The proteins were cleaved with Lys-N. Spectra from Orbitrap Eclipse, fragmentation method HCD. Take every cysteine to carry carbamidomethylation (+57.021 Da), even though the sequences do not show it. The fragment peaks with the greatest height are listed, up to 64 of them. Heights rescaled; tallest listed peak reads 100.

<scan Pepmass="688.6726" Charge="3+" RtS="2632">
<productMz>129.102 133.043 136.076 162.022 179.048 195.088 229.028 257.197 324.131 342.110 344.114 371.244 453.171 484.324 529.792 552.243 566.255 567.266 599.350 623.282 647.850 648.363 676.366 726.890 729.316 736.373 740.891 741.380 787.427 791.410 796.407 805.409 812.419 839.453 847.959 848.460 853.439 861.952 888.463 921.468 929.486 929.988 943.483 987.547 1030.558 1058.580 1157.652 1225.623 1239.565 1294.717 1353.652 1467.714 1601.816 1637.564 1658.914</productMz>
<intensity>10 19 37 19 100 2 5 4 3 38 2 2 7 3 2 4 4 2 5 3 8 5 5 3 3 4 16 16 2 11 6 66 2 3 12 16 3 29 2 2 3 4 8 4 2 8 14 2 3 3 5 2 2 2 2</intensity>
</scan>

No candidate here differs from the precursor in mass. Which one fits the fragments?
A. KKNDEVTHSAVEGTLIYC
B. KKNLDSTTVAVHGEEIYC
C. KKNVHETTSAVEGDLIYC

Choose B, KKNLDSTTVAVHGEEIYC.

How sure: 0.99
Peak annotations:
y1 179.048
b15++ 805.409
y2 342.110
immonium Y 136.076
b16++ 861.952
immonium C(cam) 133.043
b14++ 740.891
b11 1157.652
b2++ 129.102
b17++ 943.483
b12++ 647.850
b10 1058.580
internal HGEE 453.171
b15-H2O++ 796.407
b13++ 676.366
b5 599.350
b9 987.547
b2 257.197
b16-NH3++ 853.439
b4 484.324
internal HGE 324.131
b12 1294.717
b10++ 529.792
b3 371.244
b7 787.427
internal HG 195.088